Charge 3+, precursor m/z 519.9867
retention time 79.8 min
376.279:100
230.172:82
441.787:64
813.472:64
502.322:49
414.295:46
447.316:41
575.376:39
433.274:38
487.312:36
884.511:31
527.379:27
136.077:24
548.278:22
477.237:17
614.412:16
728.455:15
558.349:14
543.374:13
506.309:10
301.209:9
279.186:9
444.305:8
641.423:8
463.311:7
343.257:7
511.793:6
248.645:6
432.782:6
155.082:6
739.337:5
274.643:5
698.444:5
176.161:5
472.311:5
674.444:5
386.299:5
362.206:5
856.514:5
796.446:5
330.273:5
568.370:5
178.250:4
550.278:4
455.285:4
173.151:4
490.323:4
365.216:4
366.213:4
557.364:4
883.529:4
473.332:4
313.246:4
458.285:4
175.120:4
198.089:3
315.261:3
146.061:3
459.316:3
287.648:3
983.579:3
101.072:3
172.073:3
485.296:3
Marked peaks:
| m/z | ion |
|---|---|
| 376.279 | y1 +K(+229.16) |
| 447.316 | y2 +A |
| 575.376 | y3 +Q |
| 674.444 | y4 +V |
| 301.209 | b1 +(+229.16)-A |
| 414.295 | b2 +L |
| 527.379 | b3 +L |
| 641.423 | b4 +N |
| 698.444 | b5 +G |
| 813.472 | b6 +D |
| 884.511 | b7 +A |
| 983.579 | b8 +V |
| 557.364 | y3-H2O |
| 558.349 | y3-NH3 |
| 728.455 | y5-NH3 |
| 796.446 | b6-NH3 |
| 386.299 | a2 |
| 856.514 | a7 |
| 172.073 | internal NG |
| 101.072 | imm Q |
| 230.172 | intact tag |
Proposed sequence: (+229.16)-ALLNGDAVQAK(+229.16) - confident
Modified residues: a TMT 6/10/11-plex tag on the N-terminus and a TMT 6/10/11-plex tag on K11 | Elemental formula: C63[13C]8H122N16[15N]2O20 | Calculated monoisotopic mass: 1556.9292 Da | Error: +5.8 ppm | Explained intensity: 54% | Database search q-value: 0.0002 | Protein match: Riboflavin biosynthesis protein (Dhaf_3672, B8FR02) | Order not shown by the fragments: none

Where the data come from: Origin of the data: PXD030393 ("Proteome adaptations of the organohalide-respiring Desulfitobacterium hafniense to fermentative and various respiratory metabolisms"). Sample origin: Desulfitobacterium hafniense DCB-2. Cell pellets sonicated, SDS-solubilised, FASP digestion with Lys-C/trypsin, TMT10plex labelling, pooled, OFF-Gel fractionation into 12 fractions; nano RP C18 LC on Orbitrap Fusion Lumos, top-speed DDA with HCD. Sample details: strain: DCB-2; material: cells; extract: OFF-Gel peptide fraction; fraction: 07. The protein sample was treated with trypsin for digestion. Acquisition details: instrument Orbitrap Fusion Lumos, fragmentation HCD.